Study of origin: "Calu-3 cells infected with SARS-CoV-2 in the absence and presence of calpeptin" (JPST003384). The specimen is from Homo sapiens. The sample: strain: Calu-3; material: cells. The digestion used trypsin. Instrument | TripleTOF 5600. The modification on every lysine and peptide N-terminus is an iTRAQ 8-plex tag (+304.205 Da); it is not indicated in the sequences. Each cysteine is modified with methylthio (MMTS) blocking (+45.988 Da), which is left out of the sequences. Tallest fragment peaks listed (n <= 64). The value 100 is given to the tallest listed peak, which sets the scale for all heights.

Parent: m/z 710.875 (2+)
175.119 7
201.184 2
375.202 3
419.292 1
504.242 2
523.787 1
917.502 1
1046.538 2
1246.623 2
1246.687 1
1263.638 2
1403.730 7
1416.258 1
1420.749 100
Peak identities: 175.12 = y(1), 375.20 = y(3), 504.24 = y(4), 917.50 = b(5), 1046.54 = b(6), 523.79 = b(6)^2, 1246.62 = b(8), 1420.75 = prec
Rank 1: RQAQEEAER (90%)
Modifications: only the fixed ones
Formula: C50[13C]7H97N20[15N]O21
Theoretical neutral mass: 1419.7373 Da
Bonds covered: 3 of 8
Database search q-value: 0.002
Taxon: Homo sapiens
Measured neutral mass: 1419.735 Da
Order not shown by the fragments: R1-E5, A7-E8